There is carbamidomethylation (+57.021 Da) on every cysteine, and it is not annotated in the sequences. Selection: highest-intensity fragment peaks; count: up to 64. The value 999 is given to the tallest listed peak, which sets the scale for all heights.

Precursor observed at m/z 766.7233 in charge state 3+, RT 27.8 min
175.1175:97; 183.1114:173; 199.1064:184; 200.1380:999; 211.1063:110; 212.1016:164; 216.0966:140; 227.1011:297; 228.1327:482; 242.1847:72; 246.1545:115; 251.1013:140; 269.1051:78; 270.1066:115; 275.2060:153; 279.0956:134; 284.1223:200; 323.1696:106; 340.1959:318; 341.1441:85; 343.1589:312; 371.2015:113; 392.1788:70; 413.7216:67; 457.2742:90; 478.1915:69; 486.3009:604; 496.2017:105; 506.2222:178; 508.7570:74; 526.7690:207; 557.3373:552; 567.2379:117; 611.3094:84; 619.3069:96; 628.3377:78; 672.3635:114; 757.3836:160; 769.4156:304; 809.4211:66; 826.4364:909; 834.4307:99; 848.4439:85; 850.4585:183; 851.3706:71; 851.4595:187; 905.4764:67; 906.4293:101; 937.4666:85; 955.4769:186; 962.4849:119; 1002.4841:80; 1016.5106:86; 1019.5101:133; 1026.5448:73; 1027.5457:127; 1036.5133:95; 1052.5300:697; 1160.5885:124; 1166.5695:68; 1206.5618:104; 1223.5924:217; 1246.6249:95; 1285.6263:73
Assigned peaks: y2 (275.2060), y4 (486.3009), y5 (557.3373), y6 (672.3635), y7 (769.4156), y8 (826.4364), y8²⁺ (413.7216), y9 (955.4769), y10 (1052.5300), y10²⁺ (526.7690), y11 (1166.5695), y12 (1223.5924), b2 (228.1327), b3 (343.1589), b4 (506.2222), b5 (619.3069), b7 (834.4307), b8 (962.4849), b11 (1246.6249), y9-H2O (937.4666), y12-NH3 (1206.5618), b2-NH3 (211.1063), a2 (200.1380), PE-CO internal (199.1064), NP internal (212.1016), SQ internal (216.0966), PE internal (227.1011), LK internal (242.1847), DY-CO internal (251.1013), GPD internal (270.1066), DY internal (279.0956), PEG internal (284.1223), PNK internal (340.1959), NPE internal (341.1441), LDY internal (392.1788), LKSQ internal (457.2742), PEGPD internal (496.2017), PEGPDA internal (567.2379)
Hits: {"NLDYLKSQIGNPEGPDAPNKK": 0.99}
Molecular formula: C100H160N28O34 | Theoretical neutral mass: 2297.1652 Da | Precursor error: -7.4 ppm | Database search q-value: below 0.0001 | Protein: Fructose-bisphosphate aldolase (Fjoh_1463, A5FJW7) | Residues: 303-323 | Precursor neutral mass: 2297.148 Da

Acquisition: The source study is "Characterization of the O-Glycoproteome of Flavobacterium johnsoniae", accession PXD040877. The sample derives from Flavobacterium johnsoniae UW101. Experimental condition: strain: UW101; material: soluble fraction; extract: SDS-PAGE gel bands, trypsin digest. The protease used was trypsin. What were the spectra measured on? Orbitrap Fusion Lumos.